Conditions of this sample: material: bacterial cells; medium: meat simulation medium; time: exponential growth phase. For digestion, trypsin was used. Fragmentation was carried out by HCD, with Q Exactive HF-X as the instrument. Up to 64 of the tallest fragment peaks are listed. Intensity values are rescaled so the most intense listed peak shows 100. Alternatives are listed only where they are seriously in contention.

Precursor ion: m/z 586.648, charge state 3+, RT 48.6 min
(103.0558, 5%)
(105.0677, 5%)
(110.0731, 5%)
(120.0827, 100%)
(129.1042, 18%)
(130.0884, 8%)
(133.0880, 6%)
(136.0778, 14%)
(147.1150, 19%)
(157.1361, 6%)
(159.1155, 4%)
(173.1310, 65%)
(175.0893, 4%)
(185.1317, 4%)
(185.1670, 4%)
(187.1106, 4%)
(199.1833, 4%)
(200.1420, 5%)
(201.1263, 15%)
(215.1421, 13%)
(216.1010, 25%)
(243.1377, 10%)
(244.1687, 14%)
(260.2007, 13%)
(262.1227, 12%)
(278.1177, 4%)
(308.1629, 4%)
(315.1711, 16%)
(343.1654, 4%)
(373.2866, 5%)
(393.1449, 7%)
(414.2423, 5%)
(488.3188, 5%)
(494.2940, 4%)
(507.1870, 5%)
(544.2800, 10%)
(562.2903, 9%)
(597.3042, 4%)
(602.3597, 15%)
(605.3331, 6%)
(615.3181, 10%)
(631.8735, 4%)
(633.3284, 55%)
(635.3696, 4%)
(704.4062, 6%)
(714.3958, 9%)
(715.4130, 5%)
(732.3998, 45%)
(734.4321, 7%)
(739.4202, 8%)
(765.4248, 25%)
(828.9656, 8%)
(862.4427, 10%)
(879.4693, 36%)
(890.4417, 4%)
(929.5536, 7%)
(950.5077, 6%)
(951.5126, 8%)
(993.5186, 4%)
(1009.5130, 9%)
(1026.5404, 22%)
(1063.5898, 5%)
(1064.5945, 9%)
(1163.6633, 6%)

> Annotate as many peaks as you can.
  147.12 y(1) +K
  260.20 y(2) +L
  373.29 y(3) +I
  488.32 y(4) +D
  602.36 y(5) +N
  765.42 y(6) +Y
  1026.54 y(8) +FN
  200.14 b(2) +KA
  562.29 b(6)
  633.33 b(7) +A
  732.40 b(8) +V
  879.47 b(9) +F
  993.52 b(10) +N
  129.10 y(1)-H2O
  130.09 y(1)-NH3
  1009.51 y(8)-NH3
  544.28 b(6)-H2O
  615.32 b(7)-H2O
  308.16 b(7)-H2O^2
  862.44 b(9)-NH3
  605.33 a(7)
  704.41 a(8)
  262.12 internal FN
  278.12 internal NY
  343.17 internal NDI
  393.14 internal YND
  507.19 internal NYND
  120.08 F immonium
  136.08 Y immonium

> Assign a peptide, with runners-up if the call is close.
KATSSSAVFNYNDILK (prob. 0.99)

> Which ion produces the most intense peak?
The signal at m/z 120.0827 corresponds to F immonium, namely the immonium ion of phenylalanine.

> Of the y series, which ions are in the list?
y1, y2, y3, y4, y5, y6 and y8.